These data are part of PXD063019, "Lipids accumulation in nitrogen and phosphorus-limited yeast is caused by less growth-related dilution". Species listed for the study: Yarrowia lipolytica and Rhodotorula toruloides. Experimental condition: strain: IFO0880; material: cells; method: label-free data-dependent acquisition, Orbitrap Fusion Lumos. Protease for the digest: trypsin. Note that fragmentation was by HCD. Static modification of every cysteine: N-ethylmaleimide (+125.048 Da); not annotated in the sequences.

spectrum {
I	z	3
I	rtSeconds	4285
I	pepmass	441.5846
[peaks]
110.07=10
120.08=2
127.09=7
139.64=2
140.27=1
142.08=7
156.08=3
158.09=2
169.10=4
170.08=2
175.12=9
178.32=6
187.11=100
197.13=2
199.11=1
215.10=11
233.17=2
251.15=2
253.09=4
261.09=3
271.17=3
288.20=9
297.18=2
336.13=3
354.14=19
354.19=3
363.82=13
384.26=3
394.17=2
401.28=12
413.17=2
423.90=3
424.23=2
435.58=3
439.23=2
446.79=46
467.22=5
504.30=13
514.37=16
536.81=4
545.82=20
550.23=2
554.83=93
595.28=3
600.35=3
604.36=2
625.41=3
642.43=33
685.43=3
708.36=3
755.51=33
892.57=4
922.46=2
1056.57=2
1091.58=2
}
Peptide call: DVTDHLQLLLR
ID confidence: high, 99%
Monoisotopic mass: 1321.7354 Da
Share of listed intensity explained: 84%
Bond coverage: 10 of 10
Order not fixed by the main ion series: none
Explained peaks: y1 at 175.12, y2 at 288.20, y3 at 401.28, y4 at 514.37, y5 at 642.43, y6 at 755.51, y7 at 892.57, y7^2 at 446.79, y8^2 at 504.30, y9^2 at 554.83, y10^2 at 604.36, b2 at 215.10, b8 at 922.46, y1-17 at 158.09, y2-17 at 271.17, y3-17 at 384.26, y5-17 at 625.41, y9-18^2 at 545.82, b4-18 at 413.17, b5-18 at 550.23, a2 at 187.11, prec-18^3 at 435.58, internal-HL at 251.15, internal-DH at 253.09, internal-TDH-18 at 336.13, internal-TDH at 354.14, internal-TDHL at 467.22, imm H at 110.07